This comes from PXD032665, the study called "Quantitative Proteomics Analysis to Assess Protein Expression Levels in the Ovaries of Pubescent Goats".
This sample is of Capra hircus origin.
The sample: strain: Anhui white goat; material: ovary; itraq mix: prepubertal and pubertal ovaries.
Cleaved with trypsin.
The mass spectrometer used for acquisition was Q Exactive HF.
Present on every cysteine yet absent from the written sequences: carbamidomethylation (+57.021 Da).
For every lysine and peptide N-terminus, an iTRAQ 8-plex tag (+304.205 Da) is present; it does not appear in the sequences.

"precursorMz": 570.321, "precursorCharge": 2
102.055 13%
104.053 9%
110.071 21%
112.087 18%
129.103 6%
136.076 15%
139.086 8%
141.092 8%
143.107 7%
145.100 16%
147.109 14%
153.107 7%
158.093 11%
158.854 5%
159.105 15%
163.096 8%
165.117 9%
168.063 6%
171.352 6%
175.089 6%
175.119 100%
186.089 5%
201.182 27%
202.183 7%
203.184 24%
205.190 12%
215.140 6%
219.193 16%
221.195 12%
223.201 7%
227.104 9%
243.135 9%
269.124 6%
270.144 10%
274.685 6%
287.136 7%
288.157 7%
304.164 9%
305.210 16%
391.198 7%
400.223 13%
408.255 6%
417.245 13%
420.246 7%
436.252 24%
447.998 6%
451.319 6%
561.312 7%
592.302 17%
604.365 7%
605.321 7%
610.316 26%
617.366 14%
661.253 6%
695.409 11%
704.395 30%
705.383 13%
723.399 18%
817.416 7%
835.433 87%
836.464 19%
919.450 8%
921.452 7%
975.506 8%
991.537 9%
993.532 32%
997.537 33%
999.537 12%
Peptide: MSSLLER
Confidence in the match: high, 95%
Modifications: only the fixed ones
Formula: C41[13C]7H86N13[15N]O15S
Calculated mass: 1138.6323 Da
Matched intensity: 41%
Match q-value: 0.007
Precursor neutral mass: 1138.627 Da
Residues the ladder does not order: none
Peak annotations:
- 175.119: y1 +R
- 304.164: y2 +E
- 417.245: y3 +L
- 617.366: y5 +SL
- 704.395: y6 +S
- 436.252: b1 +M
- 610.316: b3 +SS
- 723.399: b4 +L
- 158.093: y1-17
- 287.136: y2-17
- 400.223: y3-17
- 592.302: b3-18
- 705.383: b4-18
- 408.255: a1
- 695.409: a4
- 561.312: parent-18^2
- 270.144: int SSL-18
- 288.157: int SSL
- 102.055: immonium E
- 104.053: immonium M
- 112.087: immonium R-17
- 305.210: intact tag